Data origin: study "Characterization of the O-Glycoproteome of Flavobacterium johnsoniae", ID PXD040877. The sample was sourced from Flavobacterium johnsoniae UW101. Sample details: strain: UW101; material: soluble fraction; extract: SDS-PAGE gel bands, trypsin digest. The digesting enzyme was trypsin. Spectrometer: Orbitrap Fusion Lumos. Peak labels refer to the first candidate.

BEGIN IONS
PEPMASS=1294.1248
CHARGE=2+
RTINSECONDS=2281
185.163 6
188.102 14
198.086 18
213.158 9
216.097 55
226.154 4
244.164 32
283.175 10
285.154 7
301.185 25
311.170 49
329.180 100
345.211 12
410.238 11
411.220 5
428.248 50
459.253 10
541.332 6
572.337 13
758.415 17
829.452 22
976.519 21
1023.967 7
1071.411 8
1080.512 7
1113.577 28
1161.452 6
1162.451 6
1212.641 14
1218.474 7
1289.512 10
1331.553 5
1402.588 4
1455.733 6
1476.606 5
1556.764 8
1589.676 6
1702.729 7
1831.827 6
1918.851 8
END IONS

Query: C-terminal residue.
K (lysine).

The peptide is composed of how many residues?
Length: 23 residues.

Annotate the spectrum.
* 244.164 = y2+
* 345.211 = y3+
* 459.253 = y4+
* 572.337 = y5+
* 758.415 = y6+
* 829.452 = y7+
* 976.519 = y8+
* 1113.577 = y9+
* 1212.641 = y10+
* 1455.733 = y12+
* 1556.764 = y13+
* 1831.827 = y15+
* 1918.851 = y16+
* 1023.967 = y18++
* 1080.512 = y19++
* 216.097 = b2+
* 329.180 = b3+
* 428.248 = b4+
* 541.332 = b5+
* 226.154 = y2-H2O+
* 198.086 = b2-H2O+
* 311.170 = b3-H2O+
* 410.238 = b4-H2O+
* 411.220 = b4-NH3+
* 188.102 = a2+
* 301.185 = a3+
* 185.163 = internal-IV-CO
* 213.158 = internal-IV

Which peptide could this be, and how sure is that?
NTIVIGASC(+57.02)DTNEVHFAWLNTPK, 99%

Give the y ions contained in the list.
y2, y3, y4, y5, y6, y7, y8, y9, y10, y12, y13, y15, y16, y18 and y19.